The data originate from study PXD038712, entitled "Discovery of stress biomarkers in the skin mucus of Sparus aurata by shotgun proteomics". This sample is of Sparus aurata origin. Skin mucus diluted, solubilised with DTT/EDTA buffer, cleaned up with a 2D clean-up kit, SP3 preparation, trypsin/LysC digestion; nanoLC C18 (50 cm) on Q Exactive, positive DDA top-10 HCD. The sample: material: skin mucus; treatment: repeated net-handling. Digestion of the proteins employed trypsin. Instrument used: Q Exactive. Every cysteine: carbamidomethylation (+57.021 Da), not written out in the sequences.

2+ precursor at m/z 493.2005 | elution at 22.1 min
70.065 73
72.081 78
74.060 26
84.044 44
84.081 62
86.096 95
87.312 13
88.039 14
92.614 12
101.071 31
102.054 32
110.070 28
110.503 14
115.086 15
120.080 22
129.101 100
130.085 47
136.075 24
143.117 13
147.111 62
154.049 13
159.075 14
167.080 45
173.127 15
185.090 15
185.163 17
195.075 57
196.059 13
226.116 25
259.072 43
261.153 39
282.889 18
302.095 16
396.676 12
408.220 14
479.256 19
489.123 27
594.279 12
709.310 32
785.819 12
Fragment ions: y1 +K = 147.111; y2 +N = 261.153; y3 +F = 408.220; y4 +A = 479.256; y5 +D = 594.279; y6 +D = 709.310; y1-H2O = 129.101; y1-NH3 = 130.085; b2-H2O = 259.072; b4-H2O = 489.123; a1 = 102.054; internal-DDA = 302.095; Imm-E-H2O = 84.044; Imm-K-NH3 = 84.081; Imm-D = 88.039; Imm-F = 120.080
Rank 1: EM[+15.9949]DDAFNK
Certainty: high, 99%
PTMs: oxidation on M2
Elemental formula: C40H60N10O17S
Monoisotopic mass: 984.3859 Da
Mass error: +0.6 ppm
Explained intensity: 46%
Bond coverage: 6 of 7
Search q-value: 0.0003
Observed mass: 984.386 Da